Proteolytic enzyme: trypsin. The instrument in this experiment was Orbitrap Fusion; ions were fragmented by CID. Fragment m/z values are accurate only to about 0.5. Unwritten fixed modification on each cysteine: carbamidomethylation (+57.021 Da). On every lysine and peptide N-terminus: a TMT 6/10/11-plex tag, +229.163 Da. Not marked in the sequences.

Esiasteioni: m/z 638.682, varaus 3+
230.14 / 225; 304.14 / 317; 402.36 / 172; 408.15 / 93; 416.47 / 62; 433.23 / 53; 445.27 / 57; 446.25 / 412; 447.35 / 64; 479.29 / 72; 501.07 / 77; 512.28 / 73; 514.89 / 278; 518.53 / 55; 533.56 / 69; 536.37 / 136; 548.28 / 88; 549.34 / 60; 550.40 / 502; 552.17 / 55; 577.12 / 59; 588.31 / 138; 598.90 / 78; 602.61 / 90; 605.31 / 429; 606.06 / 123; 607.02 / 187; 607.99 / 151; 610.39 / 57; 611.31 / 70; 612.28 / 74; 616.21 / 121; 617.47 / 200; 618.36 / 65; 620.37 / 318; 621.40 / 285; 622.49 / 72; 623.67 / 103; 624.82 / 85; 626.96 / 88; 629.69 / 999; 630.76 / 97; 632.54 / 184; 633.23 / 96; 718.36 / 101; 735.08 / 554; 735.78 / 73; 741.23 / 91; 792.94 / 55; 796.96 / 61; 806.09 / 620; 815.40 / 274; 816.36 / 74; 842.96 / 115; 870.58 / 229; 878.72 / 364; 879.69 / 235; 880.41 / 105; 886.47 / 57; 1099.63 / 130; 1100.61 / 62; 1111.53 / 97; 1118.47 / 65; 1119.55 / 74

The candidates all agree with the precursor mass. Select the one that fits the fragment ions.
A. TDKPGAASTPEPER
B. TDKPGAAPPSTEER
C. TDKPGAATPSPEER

Pick B, TDKPGAAPPSTEER. A count of matched b and y ions gives 15 for A, 19 for B and 17 for C.

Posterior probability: 99%
Ions assigned:
304.14 y2
402.36 b3(2+)
408.15 y7(2+)
433.23 y3
446.25 b2
447.35 b2+i
514.89 b6(2+)
550.40 b7(2+)
598.90 b8(2+)
718.36 y6
735.08 y12(2+)
741.23 b11(2+)
796.96 b12-H2O(2+)
806.09 b12(2+)
815.40 y7
816.36 y7+i
870.58 b13(2+)
886.47 y8
1099.63 b7
1100.61 b7+i
1111.53 y11